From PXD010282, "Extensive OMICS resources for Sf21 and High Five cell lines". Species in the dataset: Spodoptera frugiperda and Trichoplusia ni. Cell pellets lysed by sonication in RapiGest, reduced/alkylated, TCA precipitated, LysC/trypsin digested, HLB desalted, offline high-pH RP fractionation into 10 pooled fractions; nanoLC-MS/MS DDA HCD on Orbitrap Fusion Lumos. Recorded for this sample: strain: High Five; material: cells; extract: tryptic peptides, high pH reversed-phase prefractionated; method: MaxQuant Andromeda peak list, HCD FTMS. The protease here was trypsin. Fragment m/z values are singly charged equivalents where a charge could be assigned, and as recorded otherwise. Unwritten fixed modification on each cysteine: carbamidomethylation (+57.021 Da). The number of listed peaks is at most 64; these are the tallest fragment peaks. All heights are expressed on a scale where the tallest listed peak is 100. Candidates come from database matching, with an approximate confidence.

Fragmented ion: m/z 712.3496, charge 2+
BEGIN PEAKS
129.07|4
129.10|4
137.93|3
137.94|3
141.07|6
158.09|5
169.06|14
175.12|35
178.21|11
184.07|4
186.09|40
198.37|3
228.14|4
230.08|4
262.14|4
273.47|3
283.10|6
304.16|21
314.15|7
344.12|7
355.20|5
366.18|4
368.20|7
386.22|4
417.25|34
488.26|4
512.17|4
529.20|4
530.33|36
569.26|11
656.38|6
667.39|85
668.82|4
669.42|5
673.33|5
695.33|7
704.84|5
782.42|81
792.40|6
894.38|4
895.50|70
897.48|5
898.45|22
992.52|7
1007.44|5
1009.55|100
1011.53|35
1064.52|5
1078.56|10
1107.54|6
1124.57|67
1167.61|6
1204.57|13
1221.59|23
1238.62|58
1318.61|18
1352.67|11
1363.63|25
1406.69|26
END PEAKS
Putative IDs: {"ANNN(deam)NIDHLLER": "almost certain, 99%"}
Modifications: deamidation on N4 | Molecular formula: C58H94N20O22 | Error: -0.4 ppm | Explained intensity: 72% | Cleavages seen: 11 of 11 | Measured neutral mass: 1422.685 Da | Order taken from the database: none
Fragment assignments: 175.12 [y1], 304.16 [y2], 417.25 [y3], 530.33 [y4], 667.39 [y5], 782.42 [y6], 895.50 [y7], 1009.55 [y8], 1124.57 [y9], 1238.62 [y10], 1352.67 [y11], 186.09 [b2], 529.20 [b5], 894.38 [b8], 1007.44 [b9], 992.52 [y8-NH3], 1107.54 [y9-NH3], 1221.59 [y10-NH3], 169.06 [b2-NH3], 283.10 [b3-NH3], 512.17 [b5-NH3], 158.09 [a2], 228.14 [int(NI)], 230.08 [int(NN(deam))], 344.12 [int(NNN(deam))], 366.18 [int(IDH)]